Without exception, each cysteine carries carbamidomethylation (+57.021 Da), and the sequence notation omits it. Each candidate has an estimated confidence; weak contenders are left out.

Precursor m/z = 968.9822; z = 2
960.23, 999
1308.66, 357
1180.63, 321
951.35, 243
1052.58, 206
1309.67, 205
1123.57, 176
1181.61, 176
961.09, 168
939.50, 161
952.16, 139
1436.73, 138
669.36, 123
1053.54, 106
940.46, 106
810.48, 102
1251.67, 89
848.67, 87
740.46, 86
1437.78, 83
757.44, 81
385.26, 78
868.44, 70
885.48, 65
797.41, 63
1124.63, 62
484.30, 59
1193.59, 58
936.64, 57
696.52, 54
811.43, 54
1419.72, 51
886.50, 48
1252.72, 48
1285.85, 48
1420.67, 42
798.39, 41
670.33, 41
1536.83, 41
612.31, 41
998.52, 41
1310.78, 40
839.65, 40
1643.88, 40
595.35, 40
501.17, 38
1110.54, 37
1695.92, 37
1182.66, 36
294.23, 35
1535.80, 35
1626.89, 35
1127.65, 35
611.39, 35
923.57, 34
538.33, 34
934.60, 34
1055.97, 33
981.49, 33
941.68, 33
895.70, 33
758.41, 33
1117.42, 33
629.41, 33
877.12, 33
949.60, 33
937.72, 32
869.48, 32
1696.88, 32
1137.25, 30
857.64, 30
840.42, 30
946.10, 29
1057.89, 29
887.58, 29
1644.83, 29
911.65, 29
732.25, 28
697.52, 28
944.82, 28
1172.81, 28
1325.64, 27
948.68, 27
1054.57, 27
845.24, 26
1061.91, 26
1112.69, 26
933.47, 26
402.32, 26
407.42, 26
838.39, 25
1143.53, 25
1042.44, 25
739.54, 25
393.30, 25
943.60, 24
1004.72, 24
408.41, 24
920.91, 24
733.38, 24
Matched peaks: 294.23 -> y2 +FK | 407.42 -> y3 +I | 538.33 -> y4 +M | 595.35 -> y5 +G | 696.52 -> y6 +T | 810.48 -> y7 +N | 939.50 -> y8 +E | 1052.58 -> y9 +L | 1123.57 -> y10 +A | 1180.63 -> y11 +G | 1251.67 -> y12 +A | 1308.66 -> y13 +G | 1436.73 -> y14 +Q | 1535.80 -> y15 +V | 1695.92 -> y16 +C | 848.67 -> y16++ | 402.32 -> b3 +QIC | 629.41 -> b5 +VQ | 757.44 -> b7 +GA | 885.48 -> b9 +GA | 998.52 -> b10 +L | 1127.65 -> b11 +E | 1643.88 -> b16 | 1419.72 -> y14-NH3 | 385.26 -> b3-NH3 | 484.30 -> b4-NH3 | 611.39 -> b5-H2O | 612.31 -> b5-NH3 | 669.36 -> b6-NH3 | 739.54 -> b7-H2O | 740.46 -> b7-NH3 | 797.41 -> b8-NH3 | 868.44 -> b9-NH3 | 981.49 -> b10-NH3 | 1110.54 -> b11-NH3 | 1325.64 -> b13-NH3 | 1626.89 -> b16-NH3 | 960.23 -> parent-H2O++ | 670.33 -> b6-NH3 13C | 697.52 -> y6 13C | 758.41 -> b7 13C | 798.39 -> b8-NH3 13C | 811.43 -> y7 13C | 869.48 -> b9-NH3 13C | 940.46 -> y8 13C | 1053.54 -> y9 13C | 1124.63 -> y10 13C | 1181.61 -> y11 13C | 1252.72 -> y12 13C | 1309.67 -> y13 13C | 1420.67 -> y14-NH3 13C | 1437.78 -> y14 13C | 1536.83 -> y15 13C | 1644.83 -> b16 13C | 1696.88 -> y16 13C
Proposed peptide: QICVQGAGALENTGMIFK
Confidence: confident, 99%
Modified residues: only the fixed ones; Formula: C83H137N23O26S2; Calculated monoisotopic mass: 1935.9547 Da; Share of listed intensity explained: 73%; Backbone bonds with an ion: 15 of 17

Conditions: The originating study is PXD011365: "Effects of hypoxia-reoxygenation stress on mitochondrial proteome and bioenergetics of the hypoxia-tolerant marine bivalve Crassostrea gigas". Material from Magallana gigas was analysed. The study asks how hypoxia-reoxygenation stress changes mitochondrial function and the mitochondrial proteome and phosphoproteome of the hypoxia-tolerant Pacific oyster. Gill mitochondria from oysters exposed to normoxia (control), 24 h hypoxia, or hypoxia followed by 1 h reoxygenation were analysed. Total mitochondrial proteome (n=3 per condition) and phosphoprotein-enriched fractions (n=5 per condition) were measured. Experimental condition: material: gill mitochondria; extract: phosphoprotein-enriched mitochondrial proteins. The protease used was trypsin. Expect fragment mass errors of up to 0.5 m/z.